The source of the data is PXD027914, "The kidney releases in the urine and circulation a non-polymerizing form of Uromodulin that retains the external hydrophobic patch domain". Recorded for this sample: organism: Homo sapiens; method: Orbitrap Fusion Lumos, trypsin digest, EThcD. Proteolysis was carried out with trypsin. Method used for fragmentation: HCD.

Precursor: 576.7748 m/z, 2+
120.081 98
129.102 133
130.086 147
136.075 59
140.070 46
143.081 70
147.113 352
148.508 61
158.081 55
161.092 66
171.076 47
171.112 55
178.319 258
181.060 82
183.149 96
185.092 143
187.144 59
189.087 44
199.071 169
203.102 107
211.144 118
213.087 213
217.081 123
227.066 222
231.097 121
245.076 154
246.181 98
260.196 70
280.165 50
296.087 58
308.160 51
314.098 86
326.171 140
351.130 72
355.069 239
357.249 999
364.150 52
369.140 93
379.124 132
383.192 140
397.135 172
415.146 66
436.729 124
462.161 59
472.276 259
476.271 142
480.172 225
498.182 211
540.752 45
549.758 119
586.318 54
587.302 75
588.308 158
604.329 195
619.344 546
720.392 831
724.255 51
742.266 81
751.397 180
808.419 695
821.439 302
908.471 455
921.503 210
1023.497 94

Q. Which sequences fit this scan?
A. EDSTTFDPIK
Estimated probability: 99%

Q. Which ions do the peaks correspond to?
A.
357.249 → y3
720.392 → y6
619.344 → y5
908.471 → y8
147.113 → y1
821.439 → y7
472.276 → y4
227.066 → b2-18
213.087 → internal DP
245.076 → b2
130.086 → y1-17
185.092 → internal DP-28
326.171 → internal DPI
129.102 → y1-18
217.081 → a2
211.144 → internal PI
203.102 → internal TT
120.081 → immonium F
183.149 → internal PI-28
1023.497 → y9
314.098 → b3-18
260.196 → y2
161.092 → internal ST-28
415.146 → b4-18
364.150 → internal TFD
171.076 → internal ST-18
189.087 → internal ST